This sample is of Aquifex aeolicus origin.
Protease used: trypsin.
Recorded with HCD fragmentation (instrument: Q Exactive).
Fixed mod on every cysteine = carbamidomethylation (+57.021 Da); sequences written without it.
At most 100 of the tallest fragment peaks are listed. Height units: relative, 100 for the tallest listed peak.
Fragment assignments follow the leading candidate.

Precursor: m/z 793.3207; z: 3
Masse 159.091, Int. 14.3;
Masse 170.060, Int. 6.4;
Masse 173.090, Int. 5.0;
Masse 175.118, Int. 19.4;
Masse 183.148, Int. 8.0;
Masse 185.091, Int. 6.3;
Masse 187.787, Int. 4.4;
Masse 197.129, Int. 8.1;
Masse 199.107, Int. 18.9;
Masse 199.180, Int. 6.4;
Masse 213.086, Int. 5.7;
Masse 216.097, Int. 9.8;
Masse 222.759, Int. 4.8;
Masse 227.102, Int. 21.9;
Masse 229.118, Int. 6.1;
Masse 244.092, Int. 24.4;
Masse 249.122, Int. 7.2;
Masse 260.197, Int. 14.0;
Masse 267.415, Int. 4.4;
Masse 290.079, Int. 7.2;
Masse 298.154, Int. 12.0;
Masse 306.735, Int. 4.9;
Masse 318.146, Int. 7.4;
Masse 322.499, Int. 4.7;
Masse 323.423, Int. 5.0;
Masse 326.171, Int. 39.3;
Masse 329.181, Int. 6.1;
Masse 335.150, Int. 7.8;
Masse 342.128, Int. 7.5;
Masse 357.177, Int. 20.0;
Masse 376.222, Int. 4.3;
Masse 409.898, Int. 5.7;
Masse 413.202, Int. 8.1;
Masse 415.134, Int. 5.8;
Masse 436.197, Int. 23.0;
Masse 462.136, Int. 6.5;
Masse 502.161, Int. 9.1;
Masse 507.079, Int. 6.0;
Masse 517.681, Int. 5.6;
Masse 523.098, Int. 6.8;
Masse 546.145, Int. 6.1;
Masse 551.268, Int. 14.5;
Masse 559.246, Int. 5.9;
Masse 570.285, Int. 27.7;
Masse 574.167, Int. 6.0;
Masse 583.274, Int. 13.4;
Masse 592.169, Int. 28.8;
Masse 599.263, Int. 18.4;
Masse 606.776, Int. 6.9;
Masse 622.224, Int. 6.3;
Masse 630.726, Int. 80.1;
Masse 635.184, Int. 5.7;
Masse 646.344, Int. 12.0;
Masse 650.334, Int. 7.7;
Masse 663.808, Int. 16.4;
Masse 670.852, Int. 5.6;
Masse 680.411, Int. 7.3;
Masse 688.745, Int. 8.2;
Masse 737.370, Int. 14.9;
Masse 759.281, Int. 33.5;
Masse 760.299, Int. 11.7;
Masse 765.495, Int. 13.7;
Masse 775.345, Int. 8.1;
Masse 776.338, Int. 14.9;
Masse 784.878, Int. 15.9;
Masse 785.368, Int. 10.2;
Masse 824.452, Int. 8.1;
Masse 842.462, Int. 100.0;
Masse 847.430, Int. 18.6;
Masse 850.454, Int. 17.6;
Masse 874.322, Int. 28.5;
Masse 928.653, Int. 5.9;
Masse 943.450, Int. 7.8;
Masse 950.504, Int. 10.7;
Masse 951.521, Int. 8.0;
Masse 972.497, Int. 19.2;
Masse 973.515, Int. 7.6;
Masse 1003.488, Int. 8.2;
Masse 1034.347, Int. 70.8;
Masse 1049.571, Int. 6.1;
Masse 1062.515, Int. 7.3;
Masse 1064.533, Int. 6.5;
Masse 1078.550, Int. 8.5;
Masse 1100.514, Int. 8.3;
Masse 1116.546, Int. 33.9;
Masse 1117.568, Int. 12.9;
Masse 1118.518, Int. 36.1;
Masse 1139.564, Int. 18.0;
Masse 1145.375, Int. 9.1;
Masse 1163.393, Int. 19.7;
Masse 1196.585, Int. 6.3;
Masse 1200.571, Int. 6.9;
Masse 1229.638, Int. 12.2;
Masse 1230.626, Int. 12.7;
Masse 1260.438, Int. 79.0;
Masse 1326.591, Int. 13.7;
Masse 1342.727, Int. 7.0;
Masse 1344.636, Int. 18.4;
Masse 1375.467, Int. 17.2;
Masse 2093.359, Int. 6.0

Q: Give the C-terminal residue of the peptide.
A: It is arginine (R).

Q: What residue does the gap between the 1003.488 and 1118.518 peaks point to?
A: They sit 115.030 apart, and that matches aspartate (D) (residue mass 115.027).

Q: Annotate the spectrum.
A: y(1)+ +R 175.118 | y(2)+ +C 335.150 | y(3)+ +T 436.197 | y(4)+ +Y 599.263 | y(5)+ +C 759.281 | y(6)+ +D 874.322 | y(7)+ +C 1034.347 | y(7)++ 517.681 | y(8)+ +E 1163.393 | y(9)+ +P 1260.438 | y(9)++ 630.726 | y(10)+ +D 1375.467 | b(4)+ 559.246 | b(8)+ 1003.488 | b(9)+ +D 1118.518 | b(11)+ +PE 1344.636 | y(8)-H2O+ 1145.375 | y(9)-NH3++ 622.224 | b(2)-NH3+ 298.154 | b(6)-H2O+ 775.345 | b(6)-NH3+ 776.338 | b(9)-H2O+ 1100.514 | b(11)-H2O+ 1326.591 | b(11)-H2O++ 663.808 | PLD internal 326.171 | DPE internal 342.128 | SPLD internal 413.202 | DPEC internal 502.161 | immonium W 159.091

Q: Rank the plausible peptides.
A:
- WKEDFSPLDPECDCYTCR [secure, 99%]

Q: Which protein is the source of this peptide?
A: Queuine tRNA-ribosyltransferase (tgt, O67331), residues 300 to 317.

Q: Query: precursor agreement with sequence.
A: Error in ppm: -2.0 (calculated m/z 793.3223).